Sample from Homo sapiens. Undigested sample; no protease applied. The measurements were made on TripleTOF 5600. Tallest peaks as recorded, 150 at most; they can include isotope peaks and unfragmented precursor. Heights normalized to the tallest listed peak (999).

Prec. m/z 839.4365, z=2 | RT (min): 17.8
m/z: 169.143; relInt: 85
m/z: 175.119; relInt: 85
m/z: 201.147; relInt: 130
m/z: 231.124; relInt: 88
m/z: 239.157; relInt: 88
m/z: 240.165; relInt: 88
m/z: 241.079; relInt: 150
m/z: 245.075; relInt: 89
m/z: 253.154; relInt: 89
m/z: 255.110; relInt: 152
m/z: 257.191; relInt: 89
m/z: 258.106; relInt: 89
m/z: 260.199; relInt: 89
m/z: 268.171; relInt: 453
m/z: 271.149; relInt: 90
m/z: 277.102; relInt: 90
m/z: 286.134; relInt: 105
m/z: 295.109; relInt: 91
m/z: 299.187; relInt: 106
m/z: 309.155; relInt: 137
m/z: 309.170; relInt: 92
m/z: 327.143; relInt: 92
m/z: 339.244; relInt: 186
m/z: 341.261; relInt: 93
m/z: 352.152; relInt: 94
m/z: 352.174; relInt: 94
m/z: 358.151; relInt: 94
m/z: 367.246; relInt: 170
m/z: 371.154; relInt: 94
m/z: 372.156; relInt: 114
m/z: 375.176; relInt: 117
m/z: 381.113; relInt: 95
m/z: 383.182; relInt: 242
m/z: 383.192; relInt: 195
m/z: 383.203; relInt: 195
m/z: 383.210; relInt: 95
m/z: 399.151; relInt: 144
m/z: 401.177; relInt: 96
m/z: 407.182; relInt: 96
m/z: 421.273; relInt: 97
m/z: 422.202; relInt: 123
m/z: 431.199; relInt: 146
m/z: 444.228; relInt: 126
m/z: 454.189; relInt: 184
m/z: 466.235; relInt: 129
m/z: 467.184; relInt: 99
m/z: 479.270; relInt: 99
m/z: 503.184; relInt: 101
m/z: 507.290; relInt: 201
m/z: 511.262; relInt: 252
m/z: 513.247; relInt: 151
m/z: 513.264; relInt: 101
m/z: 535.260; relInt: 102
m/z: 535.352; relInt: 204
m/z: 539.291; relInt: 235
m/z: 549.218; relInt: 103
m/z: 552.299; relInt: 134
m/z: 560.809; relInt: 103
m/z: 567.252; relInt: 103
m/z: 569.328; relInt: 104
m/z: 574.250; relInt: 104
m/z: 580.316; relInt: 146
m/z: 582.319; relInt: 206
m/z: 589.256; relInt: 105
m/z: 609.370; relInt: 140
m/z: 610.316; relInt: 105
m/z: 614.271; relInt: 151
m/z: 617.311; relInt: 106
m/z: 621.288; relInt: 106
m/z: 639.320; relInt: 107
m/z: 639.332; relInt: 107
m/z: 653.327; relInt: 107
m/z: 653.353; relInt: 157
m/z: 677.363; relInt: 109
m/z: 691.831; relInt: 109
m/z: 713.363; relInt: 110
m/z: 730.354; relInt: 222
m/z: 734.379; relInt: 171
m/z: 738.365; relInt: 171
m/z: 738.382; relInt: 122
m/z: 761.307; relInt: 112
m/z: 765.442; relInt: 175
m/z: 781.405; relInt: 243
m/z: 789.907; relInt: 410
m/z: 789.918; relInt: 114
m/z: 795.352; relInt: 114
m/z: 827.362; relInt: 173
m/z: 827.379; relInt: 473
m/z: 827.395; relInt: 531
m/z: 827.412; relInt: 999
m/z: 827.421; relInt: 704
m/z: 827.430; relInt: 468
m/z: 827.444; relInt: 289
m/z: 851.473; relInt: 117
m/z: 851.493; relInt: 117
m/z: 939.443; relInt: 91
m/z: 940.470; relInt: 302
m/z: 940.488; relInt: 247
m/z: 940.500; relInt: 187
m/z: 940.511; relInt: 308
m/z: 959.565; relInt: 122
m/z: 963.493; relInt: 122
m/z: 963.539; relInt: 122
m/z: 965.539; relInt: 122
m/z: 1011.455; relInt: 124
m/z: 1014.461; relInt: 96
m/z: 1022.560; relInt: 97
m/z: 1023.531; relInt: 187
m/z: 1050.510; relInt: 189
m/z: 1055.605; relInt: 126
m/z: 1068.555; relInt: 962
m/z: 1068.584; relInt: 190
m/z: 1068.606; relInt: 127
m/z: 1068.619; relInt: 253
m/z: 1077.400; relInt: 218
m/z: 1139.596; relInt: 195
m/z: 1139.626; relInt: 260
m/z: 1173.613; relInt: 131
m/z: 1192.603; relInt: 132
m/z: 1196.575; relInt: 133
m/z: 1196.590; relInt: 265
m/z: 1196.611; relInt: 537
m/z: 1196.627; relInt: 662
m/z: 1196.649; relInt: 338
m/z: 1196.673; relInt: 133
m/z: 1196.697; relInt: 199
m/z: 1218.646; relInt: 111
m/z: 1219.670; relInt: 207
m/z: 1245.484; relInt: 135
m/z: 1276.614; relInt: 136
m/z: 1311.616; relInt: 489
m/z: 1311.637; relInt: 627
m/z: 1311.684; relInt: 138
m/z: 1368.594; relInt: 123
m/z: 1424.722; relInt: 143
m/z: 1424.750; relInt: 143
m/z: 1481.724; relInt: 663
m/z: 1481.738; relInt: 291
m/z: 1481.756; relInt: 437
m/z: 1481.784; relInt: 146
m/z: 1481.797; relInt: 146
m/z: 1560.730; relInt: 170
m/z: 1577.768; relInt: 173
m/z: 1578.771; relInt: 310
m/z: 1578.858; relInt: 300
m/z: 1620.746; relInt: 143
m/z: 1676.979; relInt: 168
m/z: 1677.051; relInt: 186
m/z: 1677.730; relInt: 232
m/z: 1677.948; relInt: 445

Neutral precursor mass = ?
Evaluating 2 × (m/z − 1.00728) gives 1676.858 Da.

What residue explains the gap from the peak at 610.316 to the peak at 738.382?
The residue mass of glutamine (Q) is 128.059, which matches the gap of 128.066.

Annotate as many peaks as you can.
574.25 y5; 730.35 y6 +R; 827.40 y7 +P; 940.49 y8 +I; 1068.56 y9 +Q; 1139.60 y10 +A; 1196.61 y11 +G; 1311.64 y12 +D; 1424.72 y13 +L; 1481.74 y14 +G; 1578.77 y15 +P; 789.91 y15²⁺; 367.25 b4; 539.29 b6 +DG; 610.32 b7 +A; 738.38 b8 +Q; 851.47 b9 +I; 1219.67 b12 +PRD; 258.11 y2-NH3; 781.41 y15-NH3²⁺; 339.24 a4; 268.17 internal PGL; 372.16 internal DGAQ; 383.19 internal PGLD; 511.26 internal PGLDGA

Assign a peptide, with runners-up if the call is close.
VPGLDGAQIPRDPSQQ
Chance of being right: 99%

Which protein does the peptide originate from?
Fatty acid synthase (FASN, P49327), residues 1161 to 1176.

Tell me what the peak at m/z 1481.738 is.
You are looking at y14 at m/z 1481.738, which corresponds to the last 14 residues (GLDGAQIPRDPSQQ), charge 1+.

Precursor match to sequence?
The deviation from the calculated m/z of 839.4314 is +6.1 ppm.